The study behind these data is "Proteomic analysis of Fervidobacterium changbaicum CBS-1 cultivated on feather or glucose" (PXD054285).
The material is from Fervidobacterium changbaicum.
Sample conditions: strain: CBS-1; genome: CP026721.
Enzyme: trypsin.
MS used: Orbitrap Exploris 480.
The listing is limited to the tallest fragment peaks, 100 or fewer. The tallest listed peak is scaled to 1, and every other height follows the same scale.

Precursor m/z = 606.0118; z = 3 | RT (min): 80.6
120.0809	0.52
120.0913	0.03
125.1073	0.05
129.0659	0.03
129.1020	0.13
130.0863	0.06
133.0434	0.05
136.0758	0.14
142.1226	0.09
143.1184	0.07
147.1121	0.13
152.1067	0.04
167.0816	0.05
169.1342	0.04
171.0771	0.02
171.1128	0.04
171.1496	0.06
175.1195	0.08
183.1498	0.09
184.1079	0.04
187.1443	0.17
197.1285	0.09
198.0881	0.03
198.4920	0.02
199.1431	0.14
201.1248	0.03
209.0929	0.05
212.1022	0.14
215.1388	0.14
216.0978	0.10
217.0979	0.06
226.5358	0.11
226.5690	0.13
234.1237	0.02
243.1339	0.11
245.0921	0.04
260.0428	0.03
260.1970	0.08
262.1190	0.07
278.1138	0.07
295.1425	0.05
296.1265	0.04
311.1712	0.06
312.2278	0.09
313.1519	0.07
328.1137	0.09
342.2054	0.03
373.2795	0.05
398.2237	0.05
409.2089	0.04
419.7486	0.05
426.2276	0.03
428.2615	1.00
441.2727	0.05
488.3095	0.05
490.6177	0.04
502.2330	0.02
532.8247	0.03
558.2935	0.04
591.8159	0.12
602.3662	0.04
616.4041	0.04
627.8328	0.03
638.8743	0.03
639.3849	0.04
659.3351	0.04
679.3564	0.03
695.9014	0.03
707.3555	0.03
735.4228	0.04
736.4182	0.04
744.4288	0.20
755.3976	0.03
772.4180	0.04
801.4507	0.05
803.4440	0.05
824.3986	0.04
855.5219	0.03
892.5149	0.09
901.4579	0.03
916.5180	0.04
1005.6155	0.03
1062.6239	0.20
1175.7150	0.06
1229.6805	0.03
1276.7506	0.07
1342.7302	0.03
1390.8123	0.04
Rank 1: LTNPNTLGLFEKDILK
P(correct): 0.99
Chemical formula: C83H138N20O25 | Monoisotopic mass: 1815.0142 Da | Intensity explained: 37% | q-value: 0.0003 | Protein: Probable glycine dehydrogenase (decarboxylating) subunit 2 (gcvPB, A0ABX5QRC0) | Protein's organism: Fervidobacterium changbaicum | Neutral mass: 1815.014 Da | Residues the ladder does not order: L1-T2, G8-L9, F10-E11
Fragment annotation:
mz,ion
147.1121,y1
260.1970,y2
373.2795,y3
187.1443,y3 2+
488.3095,y4
616.4041,y5
892.5149,y7
1062.6239,y9
1175.7150,y10
1276.7506,y11
638.8743,y11 2+
1390.8123,y12
695.9014,y12 2+
744.4288,y13 2+
801.4507,y14 2+
215.1388,b2
129.1020,y1-H2O
130.0863,y1-NH3
735.4228,y13-H2O 2+
197.1285,b2-H2O
311.1712,b3-H2O
409.2089,b4-NH3
295.1425,int(TNP-H2O)
313.1519,int(TNP)
342.2054,int(DIL)
120.0809,immonium F